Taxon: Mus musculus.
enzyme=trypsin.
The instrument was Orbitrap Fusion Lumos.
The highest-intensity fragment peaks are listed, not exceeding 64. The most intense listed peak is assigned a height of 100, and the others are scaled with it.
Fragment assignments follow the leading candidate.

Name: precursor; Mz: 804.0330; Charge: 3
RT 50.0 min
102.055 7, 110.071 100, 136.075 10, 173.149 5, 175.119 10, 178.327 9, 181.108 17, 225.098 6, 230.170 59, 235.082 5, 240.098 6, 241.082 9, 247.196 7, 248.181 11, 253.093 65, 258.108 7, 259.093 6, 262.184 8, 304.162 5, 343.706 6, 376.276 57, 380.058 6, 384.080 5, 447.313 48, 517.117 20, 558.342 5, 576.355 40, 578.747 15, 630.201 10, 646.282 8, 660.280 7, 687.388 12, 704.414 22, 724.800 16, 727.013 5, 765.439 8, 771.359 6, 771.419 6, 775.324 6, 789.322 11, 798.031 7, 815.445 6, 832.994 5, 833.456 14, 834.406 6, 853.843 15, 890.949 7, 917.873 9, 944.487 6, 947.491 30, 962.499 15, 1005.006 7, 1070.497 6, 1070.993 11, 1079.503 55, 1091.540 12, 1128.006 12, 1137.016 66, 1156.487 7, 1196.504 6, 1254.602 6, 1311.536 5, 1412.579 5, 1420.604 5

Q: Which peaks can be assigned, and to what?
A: 376.276 y1 | 447.313 y2 | 576.355 y3 | 704.414 y4 | 833.456 y5 | 962.499 y6 | 1091.540 y7 | 1254.602 y8 | 834.406 y11++ | 890.949 y12++ | 947.491 y13++ | 1005.006 y14++ | 1079.503 y15++ | 1137.016 y16++ | 253.093 b2 | 517.117 b4 | 630.201 b5 | 1156.487 b9 | 578.747 b9++ | 660.280 b10++ | 724.800 b11++ | 789.322 b12++ | 853.843 b13++ | 917.873 b14++ | 558.342 y3-H2O | 687.388 y4-NH3 | 343.706 y4-H2O++ | 815.445 y5-H2O | 944.487 y6-H2O | 1070.497 y15-H2O++ | 1070.993 y15-NH3++ | 1128.006 y16-H2O++ | 235.082 b2-H2O | 384.080 b3-H2O | 225.098 a2 | 798.031 p-H2O+++ | 240.098 internal-EQ-H2O | 241.082 internal-EE-H2O | 258.108 internal-EQ | 259.093 internal-EE | 380.058 internal-DC(+45.99)D | 102.055 imm. E | 110.071 imm. H | 136.075 imm. Y | 230.170 cleaved tag

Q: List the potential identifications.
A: HDC(+45.99)DLLREQYEEEQEAK(+229.16)
Posterior probability: 99%

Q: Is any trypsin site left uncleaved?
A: 1 skipped, after R7.